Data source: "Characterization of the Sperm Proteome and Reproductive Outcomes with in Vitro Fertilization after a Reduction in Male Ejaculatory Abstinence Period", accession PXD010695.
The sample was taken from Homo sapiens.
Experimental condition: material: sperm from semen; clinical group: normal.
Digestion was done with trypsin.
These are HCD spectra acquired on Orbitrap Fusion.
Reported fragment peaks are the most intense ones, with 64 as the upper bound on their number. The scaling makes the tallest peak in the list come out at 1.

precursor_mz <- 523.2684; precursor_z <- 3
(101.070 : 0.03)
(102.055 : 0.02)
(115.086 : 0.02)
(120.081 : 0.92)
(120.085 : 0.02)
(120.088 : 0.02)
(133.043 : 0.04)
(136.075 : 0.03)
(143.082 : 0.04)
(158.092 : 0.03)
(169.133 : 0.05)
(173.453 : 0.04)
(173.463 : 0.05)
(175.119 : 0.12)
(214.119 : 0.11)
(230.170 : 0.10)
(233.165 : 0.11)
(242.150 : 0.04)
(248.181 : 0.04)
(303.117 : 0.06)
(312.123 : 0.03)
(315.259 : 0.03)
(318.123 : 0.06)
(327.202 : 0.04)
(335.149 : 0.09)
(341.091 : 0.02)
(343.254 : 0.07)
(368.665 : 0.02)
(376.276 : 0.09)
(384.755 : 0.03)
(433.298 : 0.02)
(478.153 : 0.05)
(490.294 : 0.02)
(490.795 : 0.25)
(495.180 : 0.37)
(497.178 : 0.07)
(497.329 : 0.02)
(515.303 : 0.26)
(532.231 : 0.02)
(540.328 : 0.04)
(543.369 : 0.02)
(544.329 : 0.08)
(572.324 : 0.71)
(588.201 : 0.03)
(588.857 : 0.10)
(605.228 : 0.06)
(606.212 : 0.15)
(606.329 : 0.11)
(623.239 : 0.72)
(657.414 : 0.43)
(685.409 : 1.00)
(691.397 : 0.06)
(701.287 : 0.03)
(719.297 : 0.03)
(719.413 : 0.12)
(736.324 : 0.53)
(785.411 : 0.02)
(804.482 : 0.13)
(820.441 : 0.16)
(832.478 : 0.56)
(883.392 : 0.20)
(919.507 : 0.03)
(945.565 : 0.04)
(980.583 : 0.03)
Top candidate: [+229.1629]-LGDGLFLQC[+57.0215]C[+57.0215]R
Assignment confidence: 99%
Modified residues: a TMT 6/10/11-plex tag on the N-terminus, carbamidomethylation on C9 and carbamidomethylation on C10 | Theoretical neutral mass: 1566.7850 Da | Bonds covered: 9 of 10 | Measured neutral mass: 1566.783 Da | Residues whose order the peaks leave open: G2-D3
Marked peaks: 101.070 immonium Q, 120.081 immonium F, 133.043 immonium C(cam), 158.092 y(1)-17, 175.119 y(1), 230.170 cleaved tag, 242.150 internal LQ, 312.123 y(4)^2+, 315.259 a(1), 318.123 y(2)-17, 335.149 y(2), 343.254 b(1), 368.665 y(5)^2+, 478.153 y(3)-17, 495.180 y(3), 515.303 b(3), 544.329 a(4), 572.324 b(4), 605.228 y(4)-18, 606.212 y(4)-17, 623.239 y(4), 657.414 a(5), 685.409 b(5), 719.297 y(5)-17, 736.324 y(5), 804.482 a(6), 832.478 b(6), 883.392 y(6), 945.565 b(7)